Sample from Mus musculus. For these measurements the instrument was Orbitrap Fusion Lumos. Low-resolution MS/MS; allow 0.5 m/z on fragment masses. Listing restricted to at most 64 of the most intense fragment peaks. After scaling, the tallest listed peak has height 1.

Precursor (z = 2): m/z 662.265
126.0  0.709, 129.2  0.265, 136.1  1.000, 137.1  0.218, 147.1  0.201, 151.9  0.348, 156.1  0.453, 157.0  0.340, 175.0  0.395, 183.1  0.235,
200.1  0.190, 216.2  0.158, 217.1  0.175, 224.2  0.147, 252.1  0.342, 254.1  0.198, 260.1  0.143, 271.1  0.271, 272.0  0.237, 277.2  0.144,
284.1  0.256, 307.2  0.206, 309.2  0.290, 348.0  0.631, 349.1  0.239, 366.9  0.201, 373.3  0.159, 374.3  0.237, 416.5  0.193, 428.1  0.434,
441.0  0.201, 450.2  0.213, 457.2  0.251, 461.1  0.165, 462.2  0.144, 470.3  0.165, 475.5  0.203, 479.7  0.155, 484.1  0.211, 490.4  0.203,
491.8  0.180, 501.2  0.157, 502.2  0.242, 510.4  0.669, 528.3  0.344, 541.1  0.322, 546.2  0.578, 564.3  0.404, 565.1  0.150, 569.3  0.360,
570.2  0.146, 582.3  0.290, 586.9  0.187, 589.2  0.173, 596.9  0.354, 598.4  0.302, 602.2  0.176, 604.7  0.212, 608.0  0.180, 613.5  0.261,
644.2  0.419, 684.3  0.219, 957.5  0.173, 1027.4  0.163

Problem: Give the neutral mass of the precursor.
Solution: (m/z − 1.00728) × 2 = 1322.515 Da.

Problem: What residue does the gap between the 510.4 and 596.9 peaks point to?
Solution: The residue mass of serine (S) is 87.0, which matches the gap of 86.5.

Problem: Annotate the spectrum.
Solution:
  147.1 y1
  284.1 y2
  510.4 y4
  596.9 y5
  684.3 y6
  957.5 y9
  200.1 b2
  366.9 b3
  183.1 b2-NH3
  613.5 precursor-H3PO4 2+

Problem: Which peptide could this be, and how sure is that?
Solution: AQS[Phospho]GTDSSPEHK
Conf.: probable
Close rivals: n/a

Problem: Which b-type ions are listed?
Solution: b2 and b3.

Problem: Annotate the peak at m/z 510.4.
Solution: mz=510.4; ion=y4; description=the last 4 residues (PEHK), charge 1+

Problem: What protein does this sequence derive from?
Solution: Serine/arginine repetitive matrix protein 2 (Srrm2, Q8BTI8), residues 1570 to 1581.